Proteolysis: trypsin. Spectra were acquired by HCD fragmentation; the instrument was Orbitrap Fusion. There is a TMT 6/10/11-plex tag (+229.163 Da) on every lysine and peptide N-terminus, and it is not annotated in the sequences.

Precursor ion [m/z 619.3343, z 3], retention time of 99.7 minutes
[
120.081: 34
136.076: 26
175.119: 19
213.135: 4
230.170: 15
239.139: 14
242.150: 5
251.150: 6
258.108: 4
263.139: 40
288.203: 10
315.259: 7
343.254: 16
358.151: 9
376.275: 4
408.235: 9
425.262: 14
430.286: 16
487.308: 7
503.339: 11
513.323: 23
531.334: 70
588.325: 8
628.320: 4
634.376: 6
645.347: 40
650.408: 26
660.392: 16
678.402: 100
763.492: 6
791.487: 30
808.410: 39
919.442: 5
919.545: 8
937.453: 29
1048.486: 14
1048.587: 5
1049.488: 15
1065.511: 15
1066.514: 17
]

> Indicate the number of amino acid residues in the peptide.
Residues: 13.

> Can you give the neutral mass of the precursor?
In daltons, 1854.981, from (m/z − 1.00728) × 3.

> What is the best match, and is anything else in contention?
ISTFLQEYGYHLR
Chance of being right: 99%

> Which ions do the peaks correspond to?
120.081 immonium F, 136.076 immonium Y, 175.119 y_1, 213.135 y_3^2, 230.170 cleaved tag, 242.150 int LQ, 251.150 int HL, 258.108 int QE, 288.203 y_2, 315.259 a_1, 343.254 b_1, 358.151 int GYH, 408.235 y_3-17, 425.262 y_3, 430.286 b_2, 503.339 a_3, 513.323 b_3-18, 531.334 b_3, 588.325 y_4, 628.320 y_5-17, 645.347 y_5, 650.408 a_4, 660.392 b_4-18, 678.402 b_4, 763.492 a_5, 791.487 b_5, 808.410 y_6, 919.442 y_7-18, 919.545 b_6, 937.453 y_7, 1048.486 y_8-17, 1048.587 b_7, 1049.488 y_8-17 13C, 1065.511 y_8, 1066.514 y_8 13C